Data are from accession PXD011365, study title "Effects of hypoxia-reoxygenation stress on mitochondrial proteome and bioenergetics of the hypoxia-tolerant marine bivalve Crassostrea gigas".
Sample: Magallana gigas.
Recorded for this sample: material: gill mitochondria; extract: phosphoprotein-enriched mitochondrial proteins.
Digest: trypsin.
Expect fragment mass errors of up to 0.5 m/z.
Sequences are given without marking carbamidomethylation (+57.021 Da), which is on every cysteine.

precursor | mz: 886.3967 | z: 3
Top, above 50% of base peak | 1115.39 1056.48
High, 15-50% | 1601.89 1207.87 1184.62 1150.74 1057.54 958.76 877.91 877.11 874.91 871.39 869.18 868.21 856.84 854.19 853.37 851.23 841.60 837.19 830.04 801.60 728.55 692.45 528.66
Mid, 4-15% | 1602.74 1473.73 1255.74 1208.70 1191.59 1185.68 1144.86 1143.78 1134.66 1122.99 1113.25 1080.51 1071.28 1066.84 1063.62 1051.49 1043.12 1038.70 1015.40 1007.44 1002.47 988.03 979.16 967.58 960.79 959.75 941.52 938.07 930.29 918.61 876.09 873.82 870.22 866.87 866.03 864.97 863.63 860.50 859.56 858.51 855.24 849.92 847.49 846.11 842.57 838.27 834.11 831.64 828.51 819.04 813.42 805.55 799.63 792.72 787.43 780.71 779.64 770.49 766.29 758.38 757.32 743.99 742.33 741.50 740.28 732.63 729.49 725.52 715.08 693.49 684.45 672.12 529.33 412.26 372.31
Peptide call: GENAPSSVGTEDESIGAPTADNEANPK, 0.90
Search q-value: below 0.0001; Measured neutral mass: 2656.168 Da; Residues whose order the peaks leave open: G1-A4, P5-S6, S7-V8, T10-I15, G16-A17, D21-E23, P26-K27
Interpreted peaks:
| m/z | ion |
|---|---|
| 787.43 | y7 |
| 858.51 | y8 |
| 1056.48 | y10 |
| 1184.62 | y12 |
| 930.29 | y18 2+ |
| 958.76 | y19 2+ |
| 1051.49 | y21 2+ |
| 1143.78 | y23 2+ |
| 372.31 | b4 |
| 742.33 | b8 |
| 1473.73 | b15 |
| 1601.89 | b17 |
| 801.60 | b17 2+ |
| 849.92 | b18 2+ |
| 1115.39 | b23 2+ |
| 1150.74 | b24 2+ |
| 1207.87 | b25 2+ |
| 412.26 | y4-NH3 |
| 941.52 | y9-H2O |
| 728.55 | b15-H2O 2+ |
| 1057.54 | y10 isotope |
| 1185.68 | y12 isotope |
| 1602.74 | b17 isotope |